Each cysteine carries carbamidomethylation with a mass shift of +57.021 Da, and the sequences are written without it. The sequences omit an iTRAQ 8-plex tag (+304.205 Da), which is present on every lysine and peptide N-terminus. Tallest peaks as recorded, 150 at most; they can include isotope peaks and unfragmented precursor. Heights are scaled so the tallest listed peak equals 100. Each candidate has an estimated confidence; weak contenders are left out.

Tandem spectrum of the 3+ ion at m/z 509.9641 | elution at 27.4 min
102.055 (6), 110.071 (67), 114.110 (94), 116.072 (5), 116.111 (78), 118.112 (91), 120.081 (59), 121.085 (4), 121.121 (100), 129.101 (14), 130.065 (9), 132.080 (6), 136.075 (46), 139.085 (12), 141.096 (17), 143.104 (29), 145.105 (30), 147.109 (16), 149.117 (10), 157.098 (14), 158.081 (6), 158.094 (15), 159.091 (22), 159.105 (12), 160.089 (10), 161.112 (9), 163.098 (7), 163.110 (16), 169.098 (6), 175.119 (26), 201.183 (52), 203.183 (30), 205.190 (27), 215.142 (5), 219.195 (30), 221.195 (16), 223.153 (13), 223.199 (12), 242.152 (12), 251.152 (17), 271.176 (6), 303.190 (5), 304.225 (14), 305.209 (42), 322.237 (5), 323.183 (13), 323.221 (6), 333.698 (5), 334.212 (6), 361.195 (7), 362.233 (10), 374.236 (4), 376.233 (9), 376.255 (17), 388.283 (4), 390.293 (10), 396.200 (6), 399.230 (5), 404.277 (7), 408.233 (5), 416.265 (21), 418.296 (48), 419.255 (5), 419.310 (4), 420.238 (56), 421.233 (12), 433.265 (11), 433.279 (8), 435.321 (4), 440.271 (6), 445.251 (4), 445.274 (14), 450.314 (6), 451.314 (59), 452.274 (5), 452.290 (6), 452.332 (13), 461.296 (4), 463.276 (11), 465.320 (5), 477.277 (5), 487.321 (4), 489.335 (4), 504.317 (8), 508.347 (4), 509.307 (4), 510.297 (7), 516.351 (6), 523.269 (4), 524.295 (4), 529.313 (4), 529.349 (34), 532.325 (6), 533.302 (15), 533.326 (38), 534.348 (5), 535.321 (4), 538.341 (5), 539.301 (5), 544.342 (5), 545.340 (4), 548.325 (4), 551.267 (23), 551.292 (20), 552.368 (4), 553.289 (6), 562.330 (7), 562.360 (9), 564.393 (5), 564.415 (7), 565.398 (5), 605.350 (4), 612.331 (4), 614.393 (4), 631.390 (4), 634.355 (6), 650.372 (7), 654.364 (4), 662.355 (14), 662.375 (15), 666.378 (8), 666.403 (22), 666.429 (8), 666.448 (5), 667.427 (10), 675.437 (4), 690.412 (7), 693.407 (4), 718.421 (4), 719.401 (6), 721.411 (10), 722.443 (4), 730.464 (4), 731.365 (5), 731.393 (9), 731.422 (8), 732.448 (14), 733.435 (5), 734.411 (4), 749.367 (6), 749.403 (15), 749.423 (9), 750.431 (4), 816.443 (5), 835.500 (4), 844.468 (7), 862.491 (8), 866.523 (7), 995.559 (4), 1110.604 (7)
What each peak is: 175.119 (y1) | 416.265 (y3) | 529.349 (y4) | 666.403 (y5) | 866.523 (y7) | 995.559 (y8) | 1110.604 (y9) | 418.296 (b1) | 533.326 (b2) | 662.375 (b3) | 749.403 (b4) | 862.491 (b5) | 158.094 (y1-NH3) | 271.176 (y2-NH3) | 399.230 (y3-NH3) | 731.393 (b4-H2O) | 844.468 (b5-H2O) | 612.331 (b8-NH3^2) | 721.411 (a4) | 102.055 (Imm-E) | 110.071 (Imm-H) | 114.110 (reporter ion) | 116.111 (reporter ion) | 118.112 (reporter ion) | 121.121 (reporter ion)
Peptide call: IDESIHLQLR (confidence 99%)
Modified residues: only the fixed ones
Chemical formula: C60[13C]7H114N19[15N]O20
Monoisotopic mass: 1526.8723 Da
Explained intensity: 35%
Bonds covered: 8 of 9
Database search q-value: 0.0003
Protein: Eukaryotic translation initiation factor 3 subunit L (EIF3L, A0ABI8A5A2)
Protein's organism: Felis catus
Observed mass: 1526.870 Da

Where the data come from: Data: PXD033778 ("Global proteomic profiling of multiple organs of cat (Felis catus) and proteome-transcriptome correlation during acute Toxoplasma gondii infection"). Species: Felis catus. Recorded for this sample: time: 7 days post-infection. The digesting enzyme was trypsin. Tandem mass spectra were obtained on TripleTOF 5600.